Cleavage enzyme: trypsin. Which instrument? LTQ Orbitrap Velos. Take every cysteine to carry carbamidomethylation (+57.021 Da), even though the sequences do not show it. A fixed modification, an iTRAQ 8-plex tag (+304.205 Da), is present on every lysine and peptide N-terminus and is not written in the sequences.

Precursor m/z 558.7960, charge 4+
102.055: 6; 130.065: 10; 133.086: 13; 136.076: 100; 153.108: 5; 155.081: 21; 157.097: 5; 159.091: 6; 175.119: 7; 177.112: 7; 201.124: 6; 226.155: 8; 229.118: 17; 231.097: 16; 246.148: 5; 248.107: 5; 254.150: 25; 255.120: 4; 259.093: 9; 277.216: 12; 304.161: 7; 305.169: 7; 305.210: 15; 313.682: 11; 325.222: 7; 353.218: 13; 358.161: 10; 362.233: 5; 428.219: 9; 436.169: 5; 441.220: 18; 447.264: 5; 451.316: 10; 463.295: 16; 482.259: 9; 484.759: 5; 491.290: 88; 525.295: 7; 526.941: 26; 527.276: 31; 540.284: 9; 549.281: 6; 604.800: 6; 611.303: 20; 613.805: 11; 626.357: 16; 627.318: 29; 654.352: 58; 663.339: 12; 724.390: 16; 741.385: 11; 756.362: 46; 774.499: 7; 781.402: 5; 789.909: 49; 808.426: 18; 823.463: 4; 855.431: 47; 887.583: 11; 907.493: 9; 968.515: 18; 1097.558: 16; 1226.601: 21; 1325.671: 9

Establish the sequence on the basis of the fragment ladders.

Neutral mass 2231.155 Da (precursor m/z 558.7960, 4+).

Stepping through the y ions from the C-terminus, beginning from water plus a proton (19.018):
y1 175.119: +156.101 = R
y2 304.161: +129.042 = E
y3 441.220: +137.059 = H
y4 540.284: +99.064 = V
y5 627.318: +87.034 = S
y6 756.362: +129.044 = E
y7 855.431: +99.069 = V
y8 968.515: +113.084 = L/I
y9 1097.558: +129.043 = E
y10 1226.601: +129.043 = E
y11 1325.671: +99.070 = V
Whole peptide (MH+) minus the last y ion: 906.49 = a gap (residues unknown)

b ions: N-terminus first, starting mass one proton (1.007):
b1 491.290: +490.283 = W with the terminal +304.21
b2 654.352: +163.062 = Y
b4 808.426: +154.074 = tentatively G + P, order unknown
b5 907.493: +99.067 = V

That gives WY<gap 154.074>VVEELVESVHER; these steps do not settle the rest. L is written for L/I.

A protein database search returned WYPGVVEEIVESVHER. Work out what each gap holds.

The gap of 154.074 is PG, calculated 154.074.
Total: 2231.153 Da calculated, 2231.155 Da from the precursor.

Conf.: high
Assignments:
- imm. E, 102.055
- imm. Y, 136.076
- internal-PG, 155.081
- internal-GV, 157.097
- imm. W, 159.091
- y1, 175.119
- internal-VE-CO, 201.124
- internal-VE, 229.118
- internal-EE-CO, 231.097
- internal-PGV, 254.150
- internal-EE, 259.093
- y2, 304.161
- cleaved tag, 305.210
- internal-PGVV, 353.218
- internal-VEE, 358.161
- y7++, 428.219
- y3, 441.220
- a1, 463.295
- internal-PGVVE, 482.259
- y8++, 484.759
- b1, 491.290
- y14+++, 526.941
- y14+++ isotope, 527.276
- y4, 540.284
- y9++, 549.281
- y10-H2O++, 604.800
- internal-PGVVEE, 611.303
- y10++, 613.805
- a2, 626.357
- y5, 627.318
- b2, 654.352
- y11++, 663.339
- y13++, 741.385
- y6, 756.362
- y14-NH3++, 781.402
- y14++, 789.909
- b4, 808.426
- y7, 855.431
- b5, 907.493
- y8, 968.515
- y9, 1097.558
- y10, 1226.601
- y11, 1325.671